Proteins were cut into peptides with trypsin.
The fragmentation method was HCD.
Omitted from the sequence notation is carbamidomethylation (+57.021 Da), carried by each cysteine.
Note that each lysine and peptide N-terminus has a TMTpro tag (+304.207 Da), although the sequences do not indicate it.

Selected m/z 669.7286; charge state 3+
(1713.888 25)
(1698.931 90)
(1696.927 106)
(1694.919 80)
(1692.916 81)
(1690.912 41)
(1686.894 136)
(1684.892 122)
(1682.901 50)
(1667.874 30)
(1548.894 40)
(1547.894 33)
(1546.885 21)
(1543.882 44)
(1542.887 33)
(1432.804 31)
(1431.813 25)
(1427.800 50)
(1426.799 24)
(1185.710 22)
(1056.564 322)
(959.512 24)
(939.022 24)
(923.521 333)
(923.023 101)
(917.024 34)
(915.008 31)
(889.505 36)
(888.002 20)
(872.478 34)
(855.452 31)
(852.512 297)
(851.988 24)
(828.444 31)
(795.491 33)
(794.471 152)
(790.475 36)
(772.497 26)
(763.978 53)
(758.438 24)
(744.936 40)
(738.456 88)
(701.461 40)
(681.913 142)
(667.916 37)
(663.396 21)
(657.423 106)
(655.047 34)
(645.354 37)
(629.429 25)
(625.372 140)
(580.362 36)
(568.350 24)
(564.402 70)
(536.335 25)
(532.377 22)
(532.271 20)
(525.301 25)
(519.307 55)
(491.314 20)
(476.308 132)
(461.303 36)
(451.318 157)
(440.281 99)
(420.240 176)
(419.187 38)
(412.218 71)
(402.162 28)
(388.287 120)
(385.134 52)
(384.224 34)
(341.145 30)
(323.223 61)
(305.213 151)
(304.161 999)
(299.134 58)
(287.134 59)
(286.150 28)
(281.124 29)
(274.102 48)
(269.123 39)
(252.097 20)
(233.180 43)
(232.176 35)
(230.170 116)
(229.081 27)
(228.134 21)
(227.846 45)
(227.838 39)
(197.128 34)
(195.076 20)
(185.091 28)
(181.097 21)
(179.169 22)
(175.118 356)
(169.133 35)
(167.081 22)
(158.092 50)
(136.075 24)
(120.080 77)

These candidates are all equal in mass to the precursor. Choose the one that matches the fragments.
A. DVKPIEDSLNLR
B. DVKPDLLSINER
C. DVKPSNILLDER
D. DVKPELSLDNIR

Option C, DVKPSNILLDER. b and y ions matched to peaks: 9 for A, 12 for B, 20 for C and 9 for D.

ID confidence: 99%
Peaks accounted for: 158.092 = y1-NH3; 167.081 = internal PS-H2O; 175.118 = y1; 185.091 = internal PS; 228.134 = internal NI; 281.124 = internal PSN-H2O; 286.150 = y2-H2O; 287.134 = y2-NH3; 299.134 = internal PSN; 304.161 = y2; 305.213 = tag ion; 402.162 = y3-NH3; 412.218 = internal PSNI; 419.187 = y3; 420.240 = b1; 476.308 = b3²⁺; 491.314 = a2; 519.307 = b2; 525.301 = internal PSNIL; 532.271 = y4; 532.377 = internal VK; 568.350 = b5²⁺; 625.372 = b6²⁺; 629.429 = internal VKP; 645.354 = y5; 681.913 = b7²⁺; 738.456 = b8²⁺; 744.936 = y10²⁺; 758.438 = y6; 794.471 = y11²⁺; 852.512 = b10²⁺; 855.452 = y7-NH3; 872.478 = y7; 917.024 = b11²⁺; 959.512 = y8; 1056.564 = y9